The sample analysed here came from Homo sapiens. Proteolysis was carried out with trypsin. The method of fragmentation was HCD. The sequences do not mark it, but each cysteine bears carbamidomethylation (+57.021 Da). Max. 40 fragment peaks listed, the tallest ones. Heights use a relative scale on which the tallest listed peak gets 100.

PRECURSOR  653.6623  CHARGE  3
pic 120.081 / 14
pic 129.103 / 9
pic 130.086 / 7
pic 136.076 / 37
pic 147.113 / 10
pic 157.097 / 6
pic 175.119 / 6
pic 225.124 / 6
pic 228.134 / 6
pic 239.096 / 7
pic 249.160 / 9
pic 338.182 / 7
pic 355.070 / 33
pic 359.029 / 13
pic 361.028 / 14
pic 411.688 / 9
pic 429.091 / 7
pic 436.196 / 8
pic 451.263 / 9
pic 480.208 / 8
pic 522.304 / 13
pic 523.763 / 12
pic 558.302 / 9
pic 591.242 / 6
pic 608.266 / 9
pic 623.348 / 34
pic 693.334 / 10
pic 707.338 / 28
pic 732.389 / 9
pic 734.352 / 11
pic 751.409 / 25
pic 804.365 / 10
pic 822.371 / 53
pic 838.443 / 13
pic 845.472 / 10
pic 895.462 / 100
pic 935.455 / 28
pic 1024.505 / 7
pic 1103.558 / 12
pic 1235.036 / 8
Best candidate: SPNHGTVELQGSQTALYR as its M+1 isotope 0.85 or SPNHGTVELQ(deam)GSQTALYR 0.05
Modifications: none
Explained intensity: 58%
Species: Homo sapiens
Fragment annotation under the best match:
pic 120.081 / 14 unassigned
pic 129.103 / 9 unassigned
pic 130.086 / 7 unassigned
pic 136.076 / 37 immonium Y
pic 147.113 / 10 unassigned
pic 157.097 / 6 a2+
pic 175.119 / 6 y1+
pic 225.124 / 6 unassigned
pic 228.134 / 6 unassigned
pic 239.096 / 7 unassigned
pic 249.160 / 9 unassigned
pic 338.182 / 7 y2+
pic 355.070 / 33 unassigned
pic 359.029 / 13 unassigned
pic 361.028 / 14 unassigned
pic 411.688 / 9 b8++
pic 429.091 / 7 unassigned
pic 436.196 / 8 b4+
pic 451.263 / 9 y3+
pic 480.208 / 8 unassigned
pic 522.304 / 13 y4+
pic 523.763 / 12 unassigned
pic 558.302 / 9 unassigned
pic 591.242 / 6 unassigned
pic 608.266 / 9 unassigned
pic 623.348 / 34 y5+
pic 693.334 / 10 b7+
pic 707.338 / 28 unassigned
pic 732.389 / 9 unassigned
pic 734.352 / 11 unassigned
pic 751.409 / 25 y6+
pic 804.365 / 10 b8-H2O+
pic 822.371 / 53 b8+
pic 838.443 / 13 y7+
pic 845.472 / 10 unassigned
pic 895.462 / 100 y8+
pic 935.455 / 28 b9+
pic 1024.505 / 7 unassigned
pic 1103.558 / 12 unassigned
pic 1235.036 / 8 unassigned